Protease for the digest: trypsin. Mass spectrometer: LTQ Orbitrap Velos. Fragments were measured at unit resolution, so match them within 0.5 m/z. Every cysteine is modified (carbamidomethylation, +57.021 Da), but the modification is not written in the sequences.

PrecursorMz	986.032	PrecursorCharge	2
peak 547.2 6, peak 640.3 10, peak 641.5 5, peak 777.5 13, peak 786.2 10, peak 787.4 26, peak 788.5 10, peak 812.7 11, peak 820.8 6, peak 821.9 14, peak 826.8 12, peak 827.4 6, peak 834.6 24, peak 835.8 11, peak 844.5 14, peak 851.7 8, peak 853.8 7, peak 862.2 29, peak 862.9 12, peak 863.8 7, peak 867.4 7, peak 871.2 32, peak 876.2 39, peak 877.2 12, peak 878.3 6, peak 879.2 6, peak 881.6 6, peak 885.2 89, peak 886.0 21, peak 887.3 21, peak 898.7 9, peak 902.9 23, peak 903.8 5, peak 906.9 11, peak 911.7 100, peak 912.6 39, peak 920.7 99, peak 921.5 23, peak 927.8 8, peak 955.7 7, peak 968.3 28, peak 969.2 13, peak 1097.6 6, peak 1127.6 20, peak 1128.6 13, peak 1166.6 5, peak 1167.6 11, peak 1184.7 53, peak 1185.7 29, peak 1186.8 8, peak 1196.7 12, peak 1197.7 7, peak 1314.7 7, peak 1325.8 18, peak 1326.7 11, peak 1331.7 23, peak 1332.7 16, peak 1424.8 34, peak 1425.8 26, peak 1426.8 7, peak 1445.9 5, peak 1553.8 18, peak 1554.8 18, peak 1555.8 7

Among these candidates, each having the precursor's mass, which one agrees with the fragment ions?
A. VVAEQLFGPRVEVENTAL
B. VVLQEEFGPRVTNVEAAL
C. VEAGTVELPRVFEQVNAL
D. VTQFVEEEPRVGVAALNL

Answer: A
Matched b and y ions by option: 18 for A, 4 for B, 4 for C and 6 for D.

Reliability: 0.99
Peak assignments:
m/z 547.2: y5
m/z 1127.6: y10
m/z 1184.7: y11
m/z 1331.7: y12
m/z 851.7: y15++
m/z 640.3: b6
m/z 787.4: b7
m/z 844.5: b8
m/z 1097.6: b10
m/z 1196.7: b11
m/z 1325.8: b12
m/z 1424.8: b13
m/z 1553.8: b14
m/z 777.5: b14++
m/z 834.6: b15++
m/z 885.2: b16++
m/z 920.7: b17++
m/z 1166.6: y11-H2O
m/z 1167.6: y11-NH3
m/z 1314.7: y12-NH3
m/z 827.4: b8-NH3
m/z 788.5: b7 iso1
m/z 1128.6: y10 iso1
m/z 1185.7: y11 iso1
m/z 1197.7: b11 iso1
m/z 1326.7: b12 iso1
m/z 1332.7: y12 iso1
m/z 1425.8: b13 iso1